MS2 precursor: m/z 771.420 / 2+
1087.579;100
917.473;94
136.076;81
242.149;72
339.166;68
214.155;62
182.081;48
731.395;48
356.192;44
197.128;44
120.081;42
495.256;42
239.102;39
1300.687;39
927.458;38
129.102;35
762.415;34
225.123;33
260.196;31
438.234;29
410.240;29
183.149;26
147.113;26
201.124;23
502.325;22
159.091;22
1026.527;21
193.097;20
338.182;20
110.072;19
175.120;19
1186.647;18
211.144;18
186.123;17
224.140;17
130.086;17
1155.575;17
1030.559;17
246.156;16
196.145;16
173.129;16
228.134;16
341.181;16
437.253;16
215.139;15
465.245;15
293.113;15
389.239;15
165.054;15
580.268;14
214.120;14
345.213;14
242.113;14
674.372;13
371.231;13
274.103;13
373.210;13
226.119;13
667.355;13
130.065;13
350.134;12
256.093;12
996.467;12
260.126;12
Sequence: QLNVGIWGGDIELK
Confidence: confident, 99%
Chemical formula: C70H112N18O21
Intensity explained: 57%
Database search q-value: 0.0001
Identified fragments:
y1-H2O	129.102
y1-NH3	130.086
y1	147.113
immonium W	159.091
int(NV-CO)	186.123
int(NV)	214.120
a2	214.155
b2-H2O	224.140
b2-NH3	225.123
int(LN)	228.134
b2	242.149
y2	260.196
b3-H2O	338.182
b3-NH3	339.166
b3	356.192
y3-H2O	371.231
y3	389.239
b4-H2O	437.253
b4-NH3	438.234
b5-NH3	495.256
y4	502.325
y6	674.372
y7	731.395
precursor-H2O 2+	762.415
y8	917.473
y9	1030.559
y10	1087.579
y11	1186.647
y12	1300.687

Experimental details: Sample species: Psylliodes chrysocephalus. The sample was digested using trypsin. Spectra from Q Exactive, fragmentation method HCD.